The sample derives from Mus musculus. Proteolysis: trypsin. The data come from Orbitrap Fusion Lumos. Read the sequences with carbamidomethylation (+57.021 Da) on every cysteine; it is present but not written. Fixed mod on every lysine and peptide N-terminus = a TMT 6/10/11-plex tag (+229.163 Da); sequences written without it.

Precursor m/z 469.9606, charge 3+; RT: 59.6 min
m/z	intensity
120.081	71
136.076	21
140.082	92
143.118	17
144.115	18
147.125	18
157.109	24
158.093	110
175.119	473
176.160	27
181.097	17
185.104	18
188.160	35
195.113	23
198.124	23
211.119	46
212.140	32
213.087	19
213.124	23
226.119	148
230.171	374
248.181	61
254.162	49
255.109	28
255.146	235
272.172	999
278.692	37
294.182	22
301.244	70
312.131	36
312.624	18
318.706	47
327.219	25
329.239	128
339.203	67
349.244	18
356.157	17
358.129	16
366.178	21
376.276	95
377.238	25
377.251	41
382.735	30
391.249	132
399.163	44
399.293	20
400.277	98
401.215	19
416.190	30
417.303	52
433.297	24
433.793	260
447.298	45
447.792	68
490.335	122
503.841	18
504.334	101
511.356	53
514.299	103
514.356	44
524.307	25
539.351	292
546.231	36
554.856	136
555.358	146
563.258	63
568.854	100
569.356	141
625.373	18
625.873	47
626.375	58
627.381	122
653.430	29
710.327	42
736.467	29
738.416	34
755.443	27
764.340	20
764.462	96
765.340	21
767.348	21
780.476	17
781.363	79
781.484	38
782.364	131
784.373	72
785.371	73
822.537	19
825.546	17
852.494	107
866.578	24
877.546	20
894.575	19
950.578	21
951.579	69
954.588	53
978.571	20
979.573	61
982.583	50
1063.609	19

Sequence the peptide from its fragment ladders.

The neutral mass of the precursor (m/z 469.9606, 3+) is 1406.860 Da.

We read the y series from the C-terminus, starting from water plus a proton (19.018):
y1 175.119: +156.101 = R
y2 272.172: +97.053 = P
y3 401.215: +129.043 = E
y4 514.299: +113.084 = L/I
y5 627.381: +113.082 = L/I
y6 755.443: +128.062 = Q
y7 852.494: +97.051 = P
The gap from the last y ion to the whole peptide (MH+) is 555.37, which corresponds to a gap, left open

Starting from a proton (1.007), the b series reads from the N-terminus:
b1 329.239: +328.232 = V with the terminal +229.16
b2 400.277: +71.038 = A
b4 653.430: +253.153 = a gap (could be P + R, in either order)
b5 781.484: +128.054 = Q
b6 894.575: +113.091 = L/I

Given the precursor mass, the b ion at 400.277 and the y ion at 852.494 break bonds that are 156.10 apart: R

matched_peptide = VARPQILEPR; calculated_mass = 1406.856 Da. The ladders do not distinguish L from I.

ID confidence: 0.99
Labelled peaks: y1 (175.119) | y2 (272.172) | y3 (401.215) | y4 (514.299) | y5 (627.381) | y6 (755.443) | y7 (852.494) | b1 (329.239) | b2 (400.277) | b3²⁺ (278.692) | b4 (653.430) | b4²⁺ (327.219) | b5 (781.484) | b5²⁺ (391.249) | b6 (894.575) | b6²⁺ (447.792) | b7²⁺ (504.334) | b8²⁺ (568.854) | y1-H2O (157.109) | y1-NH3 (158.093) | y2-H2O (254.162) | y2-NH3 (255.146) | y6-NH3 (738.416) | b3-NH3 (539.351) | b4-NH3²⁺ (318.706) | b5-NH3 (764.462) | b5-NH3²⁺ (382.735) | b6-NH3 (877.546) | a1 (301.244) | a6 (866.578) | internal-PQ-CO (198.124) | internal-PQ (226.119) | internal-PQI (339.203) | intact tag (230.171) | b8²⁺ M+1 (569.356)